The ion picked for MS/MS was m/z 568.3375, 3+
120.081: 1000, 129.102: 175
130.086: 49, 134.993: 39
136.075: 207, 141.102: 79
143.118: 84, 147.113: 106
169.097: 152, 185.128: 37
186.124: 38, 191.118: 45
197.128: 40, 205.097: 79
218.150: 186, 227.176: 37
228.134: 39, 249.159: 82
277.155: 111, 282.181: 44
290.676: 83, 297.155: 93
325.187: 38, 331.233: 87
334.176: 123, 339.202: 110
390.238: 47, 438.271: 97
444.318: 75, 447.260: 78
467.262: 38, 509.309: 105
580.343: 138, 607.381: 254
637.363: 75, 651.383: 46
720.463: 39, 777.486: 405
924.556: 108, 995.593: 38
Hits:
1) GAPAIGVAAAFGIYLLAK: confident
Modifications: none
Calculated mass: 1701.9818 Da
Explained intensity: 88%
Protein's organism: Roseburia intestinalis
Order taken from the database: G1-A4, I5-G6, V7-A8
Ion assignments:
ion	m/z
imm F	120.081
y1-H2O	129.102
y1-NH3	130.086
imm Y	136.075
internal-AP-CO	141.102
y1	147.113
internal-AP	169.097
internal-AI	185.128
internal-FG	205.097
y2	218.150
internal-LL	227.176
internal-GVA	228.134
internal-IY-CO	249.159
internal-IY	277.155
internal-PAI	282.181
b4	297.155
y3	331.233
internal-GIY	334.176
internal-PAIG	339.202
internal-IYL	390.238
internal-PAIGV	438.271
y4	444.318
internal-GIYL	447.260
b6	467.262
internal-PAIGVA	509.309
y5	607.381
b8	637.363
y6	720.463
y7	777.486
y8	924.556
y9	995.593

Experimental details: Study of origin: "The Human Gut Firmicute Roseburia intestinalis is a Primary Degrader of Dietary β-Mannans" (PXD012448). Origin (species): Roseburia intestinalis L1-82. Sample conditions: strain: L1-82; genome: PRJNA30005; medium: YCFA with 0.5% glucose; time: mid-exponential phase. Digestion protease: trypsin. Mass spectrometer Q Exactive, fragmentation HCD.